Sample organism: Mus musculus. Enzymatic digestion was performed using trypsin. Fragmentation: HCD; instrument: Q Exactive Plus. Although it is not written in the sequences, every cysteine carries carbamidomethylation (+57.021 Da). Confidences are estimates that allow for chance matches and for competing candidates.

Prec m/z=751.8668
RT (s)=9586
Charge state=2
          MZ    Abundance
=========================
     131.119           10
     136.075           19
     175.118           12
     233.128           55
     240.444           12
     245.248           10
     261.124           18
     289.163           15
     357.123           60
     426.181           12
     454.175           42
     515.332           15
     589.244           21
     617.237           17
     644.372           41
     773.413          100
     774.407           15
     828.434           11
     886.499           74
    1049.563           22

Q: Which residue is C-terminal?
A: Arginine, R.

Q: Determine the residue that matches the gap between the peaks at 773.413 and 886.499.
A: With a residue mass of 113.084, leucine or isoleucine (L/I) matches the gap of 113.086.

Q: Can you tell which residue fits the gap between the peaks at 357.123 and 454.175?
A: With a residue mass of 97.053, proline (P) matches the gap of 97.052.

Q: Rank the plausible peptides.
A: (-17.03)-QMNPYIEEILNR
Chance of being right: 99%

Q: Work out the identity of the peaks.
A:
| m/z | ion |
|---|---|
| 136.075 | imm(Y) |
| 175.118 | y1 |
| 233.128 | int. PY-CO |
| 261.124 | int. PY |
| 289.163 | y2 |
| 357.123 | b3 |
| 426.181 | a4 |
| 454.175 | b4 |
| 515.332 | y4 |
| 589.244 | a5 |
| 617.237 | b5 |
| 644.372 | y5 |
| 773.413 | y6 |
| 886.499 | y7 |
| 1049.563 | y8 |

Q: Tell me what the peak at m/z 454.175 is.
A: At m/z 454.175: b4, corresponding to the first 4 residues (QMNP), charge 1+.

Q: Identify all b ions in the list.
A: b3, b4 and b5.